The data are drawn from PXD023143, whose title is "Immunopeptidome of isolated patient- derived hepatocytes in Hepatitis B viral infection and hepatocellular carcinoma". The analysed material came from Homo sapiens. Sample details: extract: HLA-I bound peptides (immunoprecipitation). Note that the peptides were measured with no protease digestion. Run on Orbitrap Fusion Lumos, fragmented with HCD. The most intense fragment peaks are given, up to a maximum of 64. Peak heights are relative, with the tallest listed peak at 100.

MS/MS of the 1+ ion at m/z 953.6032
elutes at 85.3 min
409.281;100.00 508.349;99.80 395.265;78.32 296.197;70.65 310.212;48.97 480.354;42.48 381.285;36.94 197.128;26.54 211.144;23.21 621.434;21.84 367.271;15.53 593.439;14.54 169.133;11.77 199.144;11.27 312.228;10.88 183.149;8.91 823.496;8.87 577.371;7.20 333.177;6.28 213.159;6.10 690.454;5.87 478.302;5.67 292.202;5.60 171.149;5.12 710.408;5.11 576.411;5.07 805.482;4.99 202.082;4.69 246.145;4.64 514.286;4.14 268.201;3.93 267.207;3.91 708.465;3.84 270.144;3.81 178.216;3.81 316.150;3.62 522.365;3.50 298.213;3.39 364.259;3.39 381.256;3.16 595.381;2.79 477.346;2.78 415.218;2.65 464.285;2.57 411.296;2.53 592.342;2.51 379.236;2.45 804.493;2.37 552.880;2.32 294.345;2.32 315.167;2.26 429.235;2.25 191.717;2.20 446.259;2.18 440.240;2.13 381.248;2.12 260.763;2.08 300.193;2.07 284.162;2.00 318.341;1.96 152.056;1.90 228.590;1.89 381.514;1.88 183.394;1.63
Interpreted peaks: 246.145: y2 +NI, 333.177: y3 +S, 446.259: y4 +I, 211.144: b2 +LP, 310.212: b3 +V, 409.281: b4 +V, 508.349: b5 +V, 621.434: b6 +I, 708.465: b7 +S, 315.167: y3-H2O, 429.235: y4-NH3, 823.496: y8-NH3, 690.454: b7-H2O, 804.493: b8-H2O, 805.482: b8-NH3, 183.149: a2, 381.285: a4, 480.354: a5, 593.439: a6, 169.133: internal-PV-CO, 171.149: internal-VV-CO, 197.128: internal-PV, 199.144: internal-VV, 202.082: internal-SN, 213.159: internal-VI, 296.197: internal-PVV, 298.213: internal-VVV, 300.193: internal-VIS, 312.228: internal-VVI, 395.265: internal-PVVV, 411.296: internal-VVVI, 595.381: internal-PVVVIS
Best match: LPVVVISNI (almost certain, 99%)
Molecular formula: C45H80N10O12
Calculated monoisotopic mass: 952.5957 Da
Share of listed intensity explained: 85%
Bonds covered: 6 of 8
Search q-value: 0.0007
Source protein: Signal transducer and activator of transcription 3 (STAT3, P40763)
Location: 459-467
Order not shown by the fragments: L1-P2, N8-I9